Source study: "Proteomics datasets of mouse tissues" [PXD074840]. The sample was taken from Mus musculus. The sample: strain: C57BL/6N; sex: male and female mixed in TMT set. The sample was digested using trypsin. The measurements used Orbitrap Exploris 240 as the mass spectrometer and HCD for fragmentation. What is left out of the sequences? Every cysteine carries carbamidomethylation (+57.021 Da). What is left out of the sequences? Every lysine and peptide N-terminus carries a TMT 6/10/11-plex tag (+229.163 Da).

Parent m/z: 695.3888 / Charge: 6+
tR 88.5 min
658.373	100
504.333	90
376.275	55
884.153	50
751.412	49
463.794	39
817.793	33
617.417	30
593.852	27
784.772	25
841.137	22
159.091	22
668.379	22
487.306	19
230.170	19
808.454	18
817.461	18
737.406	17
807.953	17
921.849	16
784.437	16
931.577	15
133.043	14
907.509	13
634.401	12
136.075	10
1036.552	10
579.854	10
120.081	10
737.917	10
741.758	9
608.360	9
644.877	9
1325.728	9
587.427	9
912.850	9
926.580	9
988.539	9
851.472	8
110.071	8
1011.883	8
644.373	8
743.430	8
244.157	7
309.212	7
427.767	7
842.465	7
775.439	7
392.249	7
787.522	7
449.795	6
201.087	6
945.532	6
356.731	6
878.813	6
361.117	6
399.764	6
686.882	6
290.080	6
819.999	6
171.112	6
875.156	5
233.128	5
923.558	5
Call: KPNQPYEWISYKEVAELAECIGSGLIQK
Certainty: very strong, 99%
Molecular formula: C179[13C]16H308N40[15N]4O53S; Theoretical neutral mass: 4166.2897 Da; Matched intensity: 80%; Bonds covered: 20 of 27
Peak identities: 133.04 [immonium C(cam)] | 136.08 [immonium Y] | 159.09 [immonium W] | 171.11 [internal-VA] | 201.09 [internal-AE] | 230.17 [whole tag] | 244.16 [y2-NH3++] | 290.08 [internal-EC] | 309.21 [y3++] | 361.12 [internal-AEC] | 376.28 [y1] | 399.76 [b3++] | 463.79 [b4++] | 487.31 [y2-NH3] | 504.33 [y2] | 587.43 [b1] | 593.85 [b6++] | 608.36 [internal-SYK] | 617.42 [y3] | 658.37 [b7++] | 737.41 [internal-SYKE] | 751.41 [b8++] | 784.44 [b13+++] | 784.77 [b13+++ isotope] | 787.52 [y5] | 807.95 [b9++] | 808.45 [b9++ isotope] | 817.46 [b14+++] | 817.79 [b14+++ isotope] | 841.14 [b15+++] | 842.47 [b10-H2O++] | 851.47 [b10++] | 884.15 [b16+++] | 921.85 [b17+++] | 926.58 [b4] | 931.58 [y7] | 945.53 [b18+++] | 988.54 [b19+++] | 1325.73 [b16++]